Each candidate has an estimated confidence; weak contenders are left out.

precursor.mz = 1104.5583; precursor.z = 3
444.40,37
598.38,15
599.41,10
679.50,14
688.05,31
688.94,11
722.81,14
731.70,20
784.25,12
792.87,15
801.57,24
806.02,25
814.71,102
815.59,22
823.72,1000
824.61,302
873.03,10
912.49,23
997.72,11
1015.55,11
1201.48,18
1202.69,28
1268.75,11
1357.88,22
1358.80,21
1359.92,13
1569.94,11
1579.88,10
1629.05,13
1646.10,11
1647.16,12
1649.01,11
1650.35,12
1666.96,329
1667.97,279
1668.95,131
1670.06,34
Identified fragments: y3 (444.40), y13^2 (688.05), y16-H2O^2 (814.71), y16^2 (823.72), b7 (912.49), b15 (1666.96), b15+i (1667.97)
Peptide call: YYRDQGETVGVIAVDPSSPYTGGAVLGDRIR (uncertain)

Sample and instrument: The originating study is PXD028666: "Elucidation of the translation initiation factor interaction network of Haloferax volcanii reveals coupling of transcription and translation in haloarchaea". The biological source of the sample is Haloferax volcanii. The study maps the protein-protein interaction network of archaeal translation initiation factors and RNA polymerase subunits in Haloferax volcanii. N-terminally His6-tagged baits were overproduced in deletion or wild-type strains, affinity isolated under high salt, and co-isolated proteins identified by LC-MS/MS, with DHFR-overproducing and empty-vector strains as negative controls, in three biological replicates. Experimental condition: material: cytoplasmic extract, nickel affinity eluate; extract: His6-tag co-affinity isolation, tryptic digest. Proteins were subjected to digestion with trypsin. The peptide ions were fragmented by CID; the mass spectrometer was LTQ Orbitrap Velos. MS2 resolution: low (0.5 m/z tolerance).